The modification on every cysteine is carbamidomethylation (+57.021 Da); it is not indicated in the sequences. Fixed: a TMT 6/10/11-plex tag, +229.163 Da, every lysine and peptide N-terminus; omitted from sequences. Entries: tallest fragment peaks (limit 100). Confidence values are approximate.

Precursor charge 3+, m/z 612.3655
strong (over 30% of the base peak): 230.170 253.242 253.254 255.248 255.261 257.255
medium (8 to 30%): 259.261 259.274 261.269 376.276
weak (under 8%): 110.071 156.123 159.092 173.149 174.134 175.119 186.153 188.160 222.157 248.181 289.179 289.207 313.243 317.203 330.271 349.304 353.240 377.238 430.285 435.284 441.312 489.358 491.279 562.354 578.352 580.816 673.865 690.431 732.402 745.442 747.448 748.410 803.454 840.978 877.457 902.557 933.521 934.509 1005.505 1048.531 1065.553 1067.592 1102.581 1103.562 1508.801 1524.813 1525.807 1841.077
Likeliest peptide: SLKN[Deamidated]ENSNLK
ID confidence: 80%
Other possibilities: another sequence or form (prob. 20%)
Identified fragments: whole tag = 230.170, y1 = 376.276, b4 = 902.557, b1 = 317.203, y6 = 933.521, y7 = 1048.531, b2 = 430.285, a1 = 289.207, y2 = 489.358, b8(2+) = 673.865, y4 = 690.431

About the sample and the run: Source organism: Mytilus galloprovincialis. The sample: material: oocytes; multiplexed conditions: seawater control, DMSO 1.5 M, ethylene glycol 1.5 M, each cryoprotectant with flash freezing or monitored slow freezing; fraction: 5. The digesting enzyme was trypsin. The peptides were measured on LTQ Orbitrap Elite.